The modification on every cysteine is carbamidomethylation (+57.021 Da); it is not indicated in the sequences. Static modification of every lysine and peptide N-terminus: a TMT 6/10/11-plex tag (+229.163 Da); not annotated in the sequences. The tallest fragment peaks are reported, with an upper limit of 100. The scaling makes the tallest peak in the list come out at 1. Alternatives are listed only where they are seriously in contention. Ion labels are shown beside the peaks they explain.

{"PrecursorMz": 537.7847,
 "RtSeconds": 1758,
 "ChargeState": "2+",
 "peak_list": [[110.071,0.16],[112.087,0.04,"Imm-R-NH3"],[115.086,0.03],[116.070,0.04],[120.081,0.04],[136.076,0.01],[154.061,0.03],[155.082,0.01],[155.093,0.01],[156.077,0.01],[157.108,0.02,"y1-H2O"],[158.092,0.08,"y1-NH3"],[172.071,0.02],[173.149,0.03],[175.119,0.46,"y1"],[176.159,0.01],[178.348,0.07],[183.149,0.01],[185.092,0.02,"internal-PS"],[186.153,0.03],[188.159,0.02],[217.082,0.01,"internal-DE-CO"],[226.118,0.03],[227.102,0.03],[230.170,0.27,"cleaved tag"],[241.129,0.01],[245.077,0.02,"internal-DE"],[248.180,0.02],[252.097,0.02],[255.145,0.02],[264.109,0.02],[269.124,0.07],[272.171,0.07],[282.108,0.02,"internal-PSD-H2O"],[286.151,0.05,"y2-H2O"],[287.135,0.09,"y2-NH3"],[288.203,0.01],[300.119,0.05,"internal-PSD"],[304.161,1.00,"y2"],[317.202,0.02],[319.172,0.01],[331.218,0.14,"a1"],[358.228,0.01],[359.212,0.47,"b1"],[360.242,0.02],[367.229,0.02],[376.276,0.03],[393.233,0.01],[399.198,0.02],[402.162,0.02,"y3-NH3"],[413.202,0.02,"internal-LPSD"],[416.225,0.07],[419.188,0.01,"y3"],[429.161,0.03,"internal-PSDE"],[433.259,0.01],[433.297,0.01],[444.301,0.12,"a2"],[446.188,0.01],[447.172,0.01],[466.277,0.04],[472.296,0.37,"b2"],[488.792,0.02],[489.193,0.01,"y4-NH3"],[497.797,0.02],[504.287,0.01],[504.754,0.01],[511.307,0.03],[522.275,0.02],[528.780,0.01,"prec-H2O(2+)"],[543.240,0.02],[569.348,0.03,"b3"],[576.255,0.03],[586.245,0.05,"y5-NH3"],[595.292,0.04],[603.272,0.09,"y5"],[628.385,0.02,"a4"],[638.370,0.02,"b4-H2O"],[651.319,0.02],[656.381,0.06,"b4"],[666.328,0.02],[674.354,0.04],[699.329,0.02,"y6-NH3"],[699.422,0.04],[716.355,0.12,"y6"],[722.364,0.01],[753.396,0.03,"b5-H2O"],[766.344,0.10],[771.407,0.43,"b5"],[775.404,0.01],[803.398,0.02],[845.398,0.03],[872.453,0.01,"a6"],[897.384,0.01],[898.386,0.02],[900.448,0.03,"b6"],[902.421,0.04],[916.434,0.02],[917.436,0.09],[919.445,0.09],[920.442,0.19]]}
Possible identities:
1. ELPSDER [0.99]
Theoretical neutral mass: 1073.5556 Da | Matched intensity: 67% | Backbone bonds with an ion: 6 of 6 | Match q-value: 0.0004 | Organism: Homo sapiens | Precursor neutral mass: 1073.555 Da
Another precursor seems to contribute: YEEDMHCPGSR (3+, m/z 537.23): y3 319.172, y4 416.225, b2 522.275, y5 576.255, b3 651.319, b4 766.344, b5 897.384

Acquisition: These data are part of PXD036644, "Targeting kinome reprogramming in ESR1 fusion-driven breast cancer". The study's record names Homo sapiens and Mus musculus. For digestion, trypsin was used. Setup: LTQ Orbitrap, HCD.